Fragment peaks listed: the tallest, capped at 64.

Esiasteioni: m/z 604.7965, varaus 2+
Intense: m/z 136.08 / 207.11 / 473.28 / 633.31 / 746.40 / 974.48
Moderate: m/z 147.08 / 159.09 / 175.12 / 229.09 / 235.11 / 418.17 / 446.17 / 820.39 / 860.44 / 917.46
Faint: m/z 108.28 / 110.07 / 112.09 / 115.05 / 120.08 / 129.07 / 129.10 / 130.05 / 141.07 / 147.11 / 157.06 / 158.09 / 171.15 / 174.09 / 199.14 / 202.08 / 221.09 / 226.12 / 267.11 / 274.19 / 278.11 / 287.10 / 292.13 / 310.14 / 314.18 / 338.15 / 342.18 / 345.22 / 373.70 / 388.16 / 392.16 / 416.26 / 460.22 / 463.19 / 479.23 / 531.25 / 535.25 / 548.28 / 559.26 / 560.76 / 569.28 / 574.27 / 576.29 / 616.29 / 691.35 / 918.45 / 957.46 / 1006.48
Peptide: AYGGNIC[+57.0215]GAAVR
ID confidence: 0.99
PTMs: carbamidomethylation on C7
Elemental formula: C50H81N17O16S
Mass error: +1.4 ppm
Share of listed intensity explained: 75%
Bonds covered: 11 of 11
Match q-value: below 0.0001
Neutral mass: 1207.578 Da
Order not shown by the fragments: none
Peaks accounted for: y10 at 974.48, y6 at 633.31, a2 at 207.11, Imm-Y at 136.08, y5 at 473.28, y7 at 746.40, b2 at 235.11, y1 at 175.12, y9 at 917.46, y8 at 860.44, b5-17 at 446.17, internal GGN at 229.09, y3 at 345.22, b3 at 292.13, y2 at 274.19, y10-17 at 957.46, internal YGGN at 392.16, internal GGNI at 342.18, y7^2 at 373.70, internal YG at 221.09, y10-17^2 at 479.23, internal GA at 129.07, internal GG at 115.05, internal NIC[+57.0215] at 388.16, b5 at 463.19, y11-17^2 at 560.76, y4 at 416.26, y6-17 at 616.29, y11^2 at 569.28, internal YGG at 278.11, y1-17 at 158.09, Imm-R-17 at 112.09

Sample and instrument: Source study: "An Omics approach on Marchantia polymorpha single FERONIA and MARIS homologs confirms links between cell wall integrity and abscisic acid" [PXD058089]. Sample: Marchantia polymorpha. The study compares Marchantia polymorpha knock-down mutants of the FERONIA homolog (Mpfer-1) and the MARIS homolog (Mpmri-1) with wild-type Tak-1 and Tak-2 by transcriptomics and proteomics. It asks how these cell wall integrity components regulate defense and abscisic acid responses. The sample: run type: fraction series; material: thallus with rhizoids; pooled conditions: Tak-1, Tak-2, Mpfer-1, Mpmri-1; extract: strong cation exchange fractionation; fraction: SCX fraction 8. The proteins were cleaved with trypsin. The fragmentation method was HCD, and the measurements were made on Q Exactive Plus.